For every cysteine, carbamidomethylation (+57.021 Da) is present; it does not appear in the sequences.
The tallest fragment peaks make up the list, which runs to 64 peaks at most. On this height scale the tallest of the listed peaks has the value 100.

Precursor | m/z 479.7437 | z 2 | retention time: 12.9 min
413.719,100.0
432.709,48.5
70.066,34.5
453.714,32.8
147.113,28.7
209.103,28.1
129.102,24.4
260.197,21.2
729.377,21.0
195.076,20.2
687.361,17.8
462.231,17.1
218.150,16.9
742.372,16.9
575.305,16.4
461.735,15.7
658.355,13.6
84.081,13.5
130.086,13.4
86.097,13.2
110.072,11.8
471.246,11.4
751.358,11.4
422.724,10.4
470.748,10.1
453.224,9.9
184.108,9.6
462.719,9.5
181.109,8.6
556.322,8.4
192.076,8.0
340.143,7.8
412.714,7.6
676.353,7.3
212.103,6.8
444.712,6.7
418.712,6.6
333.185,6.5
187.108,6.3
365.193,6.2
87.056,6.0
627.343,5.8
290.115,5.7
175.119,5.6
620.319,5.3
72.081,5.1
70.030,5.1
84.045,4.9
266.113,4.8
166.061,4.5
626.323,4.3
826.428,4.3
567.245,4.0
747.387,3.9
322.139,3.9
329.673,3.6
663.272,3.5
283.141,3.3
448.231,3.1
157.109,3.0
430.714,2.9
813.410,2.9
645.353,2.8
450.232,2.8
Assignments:
147.113	y1
260.197	y2
575.305	y5
676.353	y6
747.387	y7
422.724	y8^2+
212.103	b2
283.141	b3
129.102	y1-18
130.086	y1-17
329.673	y6-18^2+
729.377	y7-18
365.193	y7-18^2+
826.428	y8-18
413.719	y8-18^2+
195.076	b2-17
266.113	b3-17
87.056	a1
184.108	a2
70.066	immonium P
84.045	immonium E-18
84.081	immonium K-17
86.097	immonium L/I
Match: NPATGEEIK
Reliability: 99%
Mods: none
Theoretical neutral mass: 957.4767 Da
Mass error: -4.0 ppm
Intensity explained: 48%
Backbone bonds with an ion: 6 of 8
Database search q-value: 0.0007
Order taken from the database: G5-E7

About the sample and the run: Sample from Methylocystis hydrogenophila. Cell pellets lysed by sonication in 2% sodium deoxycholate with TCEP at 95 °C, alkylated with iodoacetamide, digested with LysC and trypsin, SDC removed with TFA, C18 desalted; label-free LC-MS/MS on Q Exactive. Sample conditions: strain: SC2; material: cells. Digested with trypsin. The instrument used was Q Exactive.